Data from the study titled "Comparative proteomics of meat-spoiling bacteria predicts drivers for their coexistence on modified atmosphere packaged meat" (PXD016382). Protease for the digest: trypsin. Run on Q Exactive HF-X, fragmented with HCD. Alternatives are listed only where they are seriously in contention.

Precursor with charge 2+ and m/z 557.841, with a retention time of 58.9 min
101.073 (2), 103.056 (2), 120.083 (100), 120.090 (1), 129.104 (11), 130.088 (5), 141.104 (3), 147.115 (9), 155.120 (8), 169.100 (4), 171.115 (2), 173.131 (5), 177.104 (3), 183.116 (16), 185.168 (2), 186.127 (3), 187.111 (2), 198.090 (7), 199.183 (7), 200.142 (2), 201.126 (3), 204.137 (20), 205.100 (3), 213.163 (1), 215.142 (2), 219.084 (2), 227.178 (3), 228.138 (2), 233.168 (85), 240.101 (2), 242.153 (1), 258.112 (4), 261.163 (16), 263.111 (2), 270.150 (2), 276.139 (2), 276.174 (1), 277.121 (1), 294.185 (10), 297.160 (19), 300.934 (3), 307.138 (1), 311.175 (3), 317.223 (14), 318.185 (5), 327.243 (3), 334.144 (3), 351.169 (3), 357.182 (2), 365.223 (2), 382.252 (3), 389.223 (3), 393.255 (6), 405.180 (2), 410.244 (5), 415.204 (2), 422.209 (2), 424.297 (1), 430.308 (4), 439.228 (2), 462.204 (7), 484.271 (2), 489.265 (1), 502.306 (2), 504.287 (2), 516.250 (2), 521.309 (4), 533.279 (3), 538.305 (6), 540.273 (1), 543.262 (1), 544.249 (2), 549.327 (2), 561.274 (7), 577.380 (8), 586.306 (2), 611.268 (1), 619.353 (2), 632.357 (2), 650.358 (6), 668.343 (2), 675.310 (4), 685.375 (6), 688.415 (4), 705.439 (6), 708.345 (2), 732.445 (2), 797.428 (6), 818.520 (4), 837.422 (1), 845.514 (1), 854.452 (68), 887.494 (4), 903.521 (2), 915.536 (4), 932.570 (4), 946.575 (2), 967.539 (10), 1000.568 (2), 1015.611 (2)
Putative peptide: [Delta:H(2)C(2)]-VGNLQFIIGK (85%)
Theoretical neutral mass: 1113.6546 Da
Taxon: Brochothrix thermosphacta
Observed mass: 1113.667 Da
Residues whose order the peaks leave open: V1-G2
Fragment assignments: 101.073 imm Q | 120.083 imm F | 129.104 y1-H2O | 130.088 y1-NH3 | 147.115 y1 | 155.120 a2 | 183.116 b2 | 186.127 y2-H2O | 187.111 y2-NH3 | 204.137 y2 | 297.160 b3 | 317.223 y3 | 382.252 a4 | 389.223 LQF internal | 410.244 b4 | 430.308 y4 | 502.306 LQFI internal | 538.305 b5 | 549.327 precursor-NH3 2+ | 577.380 y5 | 668.343 b6-NH3 | 685.375 b6 | 688.415 y6-NH3 | 705.439 y6 | 818.520 y7 | 915.536 y8-NH3 | 932.570 y8